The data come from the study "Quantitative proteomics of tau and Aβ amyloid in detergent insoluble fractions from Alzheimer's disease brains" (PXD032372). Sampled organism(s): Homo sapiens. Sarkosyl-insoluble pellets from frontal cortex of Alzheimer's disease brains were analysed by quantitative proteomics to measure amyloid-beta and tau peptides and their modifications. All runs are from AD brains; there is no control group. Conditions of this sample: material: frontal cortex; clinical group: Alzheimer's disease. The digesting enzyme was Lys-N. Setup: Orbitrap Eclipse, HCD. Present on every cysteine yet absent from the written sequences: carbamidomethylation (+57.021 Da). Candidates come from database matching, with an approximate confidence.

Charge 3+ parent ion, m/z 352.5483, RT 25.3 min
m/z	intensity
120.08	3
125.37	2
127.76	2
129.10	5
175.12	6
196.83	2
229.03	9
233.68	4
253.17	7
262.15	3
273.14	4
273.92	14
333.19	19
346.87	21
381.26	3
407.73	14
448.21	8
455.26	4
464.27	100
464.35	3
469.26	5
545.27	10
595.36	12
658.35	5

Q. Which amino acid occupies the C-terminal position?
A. It is arginine (R).

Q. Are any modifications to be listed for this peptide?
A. No, none to report.

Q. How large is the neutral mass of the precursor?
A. M = (m/z − 1.00728) × 3 = 1054.623 Da.

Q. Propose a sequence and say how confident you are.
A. {"KLRLPDASR": "near certain, 99%"}

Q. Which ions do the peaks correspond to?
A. 175.12: y1; 262.15: y2; 273.14: y5^2+; 333.19: y3; 346.87: p-NH3^3+; 381.26: b3-NH3; 407.73: y7^2+; 448.21: y4; 455.26: y8-H2O^2+; 464.27: y8^2+; 545.27: y5; 658.35: y6

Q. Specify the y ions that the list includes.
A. y1, y2, y3, y4, y5, y6, y7 and y8.

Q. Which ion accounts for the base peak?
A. The m/z 464.27 peak is y8^2+, meaning the last 8 residues (LRLPDASR), charge 2+.

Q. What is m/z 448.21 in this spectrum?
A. The signal at m/z 448.21 is annotated y4: the last 4 residues (DASR), charge 1+.

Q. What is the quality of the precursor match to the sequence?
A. The calculated value is m/z 352.5489, and the resulting error is -1.6 ppm.